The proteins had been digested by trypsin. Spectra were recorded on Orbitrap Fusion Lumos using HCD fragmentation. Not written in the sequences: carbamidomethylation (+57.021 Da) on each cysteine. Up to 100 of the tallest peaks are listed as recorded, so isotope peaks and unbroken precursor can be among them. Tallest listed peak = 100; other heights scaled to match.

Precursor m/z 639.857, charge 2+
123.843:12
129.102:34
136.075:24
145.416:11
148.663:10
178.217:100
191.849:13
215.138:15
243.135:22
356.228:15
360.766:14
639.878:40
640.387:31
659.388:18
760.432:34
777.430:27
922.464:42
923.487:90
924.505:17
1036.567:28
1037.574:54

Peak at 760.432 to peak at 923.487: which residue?
The gap equals 163.055 and corresponds to tyrosine (Y), which has a residue mass of 163.063.

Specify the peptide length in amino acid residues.
9 amino acid residues.

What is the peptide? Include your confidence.
EIIYTLK[GG]ER
Posterior probability: 98%

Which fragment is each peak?
659.39 is y4; 760.43 is y5; 923.49 is y6; 1036.57 is y7; 243.14 is b2; 215.14 is a2; 136.08 is Imm-Y